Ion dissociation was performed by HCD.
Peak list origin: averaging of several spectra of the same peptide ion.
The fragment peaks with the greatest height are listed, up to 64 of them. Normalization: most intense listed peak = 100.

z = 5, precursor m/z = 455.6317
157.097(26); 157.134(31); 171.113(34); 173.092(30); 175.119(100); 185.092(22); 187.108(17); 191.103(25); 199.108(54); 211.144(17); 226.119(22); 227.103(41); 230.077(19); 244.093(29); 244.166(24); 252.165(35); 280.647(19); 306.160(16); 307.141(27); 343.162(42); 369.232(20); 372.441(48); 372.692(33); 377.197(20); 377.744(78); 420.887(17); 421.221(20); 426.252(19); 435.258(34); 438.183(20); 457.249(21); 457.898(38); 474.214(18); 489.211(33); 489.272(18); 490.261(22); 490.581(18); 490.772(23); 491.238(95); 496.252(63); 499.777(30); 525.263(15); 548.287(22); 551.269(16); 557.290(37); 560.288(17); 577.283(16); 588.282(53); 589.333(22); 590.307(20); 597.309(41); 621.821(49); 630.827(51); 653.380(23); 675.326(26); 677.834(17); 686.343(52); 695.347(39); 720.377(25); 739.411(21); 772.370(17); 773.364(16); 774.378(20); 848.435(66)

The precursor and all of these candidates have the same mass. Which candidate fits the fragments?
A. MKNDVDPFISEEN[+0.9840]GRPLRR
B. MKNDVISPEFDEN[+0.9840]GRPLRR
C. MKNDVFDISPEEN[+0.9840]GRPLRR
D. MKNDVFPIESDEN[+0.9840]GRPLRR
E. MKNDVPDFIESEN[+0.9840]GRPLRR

MKNDVISPEFDEN[+0.9840]GRPLRR, option B. The number of matched b and y ions is 8 for A, 13 for B, 7 for C, 8 for D and 9 for E.

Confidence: near certain, 99%
Annotation: y(1) at 175.119, y(6)^2+ at 377.744, y(12)^3+ at 496.252, b(5) at 588.282, y(11)-H2O^2+ at 686.343, y(10)^2+ at 630.827, y(10)-H2O^2+ at 621.821, y(11)^2+ at 695.347, y(9)^2+ at 557.290, y(6)^3+ at 252.165, y(7)^2+ at 435.258, b(4) at 489.211, y(8)^2+ at 499.777, y(8)-H2O^2+ at 490.772, y(9)-H2O^2+ at 548.287, y(6)-NH3^2+ at 369.232, y(10)^3+ isotope at 421.221, a(5) at 560.288, y(10)^3+ at 420.887, y(13)^3+ at 525.263